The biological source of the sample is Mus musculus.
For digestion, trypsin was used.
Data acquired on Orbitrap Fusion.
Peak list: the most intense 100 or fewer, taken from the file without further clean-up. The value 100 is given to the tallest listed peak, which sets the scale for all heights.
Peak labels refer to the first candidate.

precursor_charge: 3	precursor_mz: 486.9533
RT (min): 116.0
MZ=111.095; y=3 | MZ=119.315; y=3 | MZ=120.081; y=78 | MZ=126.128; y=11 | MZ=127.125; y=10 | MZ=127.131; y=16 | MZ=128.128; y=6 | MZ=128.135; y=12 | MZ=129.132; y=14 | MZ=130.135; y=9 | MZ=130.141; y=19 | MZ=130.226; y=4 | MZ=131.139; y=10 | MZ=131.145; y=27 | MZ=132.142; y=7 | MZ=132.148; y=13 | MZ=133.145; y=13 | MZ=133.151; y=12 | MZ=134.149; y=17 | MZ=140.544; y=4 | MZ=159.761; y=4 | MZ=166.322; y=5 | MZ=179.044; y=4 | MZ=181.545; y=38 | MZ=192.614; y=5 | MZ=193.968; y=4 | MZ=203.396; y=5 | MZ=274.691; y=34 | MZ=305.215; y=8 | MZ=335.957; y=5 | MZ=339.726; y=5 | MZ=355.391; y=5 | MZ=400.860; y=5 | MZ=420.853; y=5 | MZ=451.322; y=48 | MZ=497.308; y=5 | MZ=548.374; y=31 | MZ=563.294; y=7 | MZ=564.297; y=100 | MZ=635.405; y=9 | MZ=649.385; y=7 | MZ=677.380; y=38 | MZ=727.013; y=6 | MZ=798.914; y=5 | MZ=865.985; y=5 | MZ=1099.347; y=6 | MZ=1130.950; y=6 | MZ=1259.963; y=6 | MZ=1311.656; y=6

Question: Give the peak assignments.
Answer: 120.081 is Imm-F, 126.128 is reporter ion, 127.125 is reporter ion, 127.131 is reporter ion, 128.128 is reporter ion, 128.135 is reporter ion, 129.132 is reporter ion, 130.135 is reporter ion, 130.141 is reporter ion, 131.139 is reporter ion, 131.145 is reporter ion, 132.142 is reporter ion, 132.148 is reporter ion, 133.145 is reporter ion, 133.151 is reporter ion, 134.149 is reporter ion, 274.691 is y2²⁺, 305.215 is intact tag, 451.322 is y1, 548.374 is y2, 564.297 is b3, 635.405 is y3, 649.385 is a4, 677.380 is b4

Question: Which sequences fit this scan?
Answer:
#1 [TMTpro]-GSDLFSPK[TMTpro] [0.98]

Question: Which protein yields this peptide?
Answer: Vacuolar protein sorting-associated protein 45 (Vps45, P97390), residues 436 to 443.

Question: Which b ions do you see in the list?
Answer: b3 and b4.

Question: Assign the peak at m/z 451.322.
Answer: Identity of m/z 451.322: y1 - the last residue (K), charge 1+.